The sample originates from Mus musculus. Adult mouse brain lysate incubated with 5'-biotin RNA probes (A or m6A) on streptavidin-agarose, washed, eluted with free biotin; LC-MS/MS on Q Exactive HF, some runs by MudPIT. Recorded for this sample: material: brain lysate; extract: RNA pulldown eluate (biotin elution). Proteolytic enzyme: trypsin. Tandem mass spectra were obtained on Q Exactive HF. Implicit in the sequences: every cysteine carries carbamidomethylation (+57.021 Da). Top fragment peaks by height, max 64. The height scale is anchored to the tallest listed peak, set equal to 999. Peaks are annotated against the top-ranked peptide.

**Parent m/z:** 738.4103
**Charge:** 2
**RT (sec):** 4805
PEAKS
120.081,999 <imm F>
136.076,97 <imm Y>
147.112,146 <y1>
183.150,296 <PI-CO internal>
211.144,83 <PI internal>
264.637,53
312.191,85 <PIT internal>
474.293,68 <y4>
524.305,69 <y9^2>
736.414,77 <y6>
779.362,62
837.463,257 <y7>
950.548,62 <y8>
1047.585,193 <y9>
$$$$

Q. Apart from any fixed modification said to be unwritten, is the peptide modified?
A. The answer is yes: cyclisation to pyroglutamate on the N-terminus.

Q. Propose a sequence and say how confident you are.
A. (pyro)-QGIFPITYVDVLK
How sure: 99%

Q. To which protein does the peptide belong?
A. Sorbin and SH3 domain-containing protein 1 (Sorbs1, Q62417), residues 1171 to 1183.

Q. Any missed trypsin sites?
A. No.

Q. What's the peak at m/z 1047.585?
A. m/z 1047.585 is labelled y9, which refers to the last 9 residues (PITYVDVLK), charge 1+.